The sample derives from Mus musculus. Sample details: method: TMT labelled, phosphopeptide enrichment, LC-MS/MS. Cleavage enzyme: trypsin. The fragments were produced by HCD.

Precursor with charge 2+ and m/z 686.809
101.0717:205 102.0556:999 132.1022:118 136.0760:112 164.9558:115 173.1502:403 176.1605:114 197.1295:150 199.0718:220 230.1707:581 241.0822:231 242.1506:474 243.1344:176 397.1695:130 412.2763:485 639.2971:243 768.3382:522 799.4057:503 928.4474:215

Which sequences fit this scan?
{"(+229.16)-S(+79.97)LEEEESQL": "99%"}

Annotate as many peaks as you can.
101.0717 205 immonium Q
102.0556 999 immonium E
132.1022 118 y1
136.0760 112 n/a
164.9558 115 n/a
173.1502 403 n/a
176.1605 114 n/a
197.1295 150 n/a
199.0718 220 n/a
230.1707 581 intact tag
241.0822 231 n/a
242.1506 474 y2-H2O
243.1344 176 y2-NH3
397.1695 130 b1
412.2763 485 b2-H3PO4
639.2971 243 b3
768.3382 522 b4
799.4057 503 b5-H3PO4
928.4474 215 b6-H3PO4

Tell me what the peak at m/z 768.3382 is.
The signal at m/z 768.3382 corresponds to b4, namely the first 4 residues (SLEE), charge 1+.

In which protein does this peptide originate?
General receptor for phosphoinositides 1-associated scaffold protein (Tamalin, Q9JJA9), residues 384 to 392.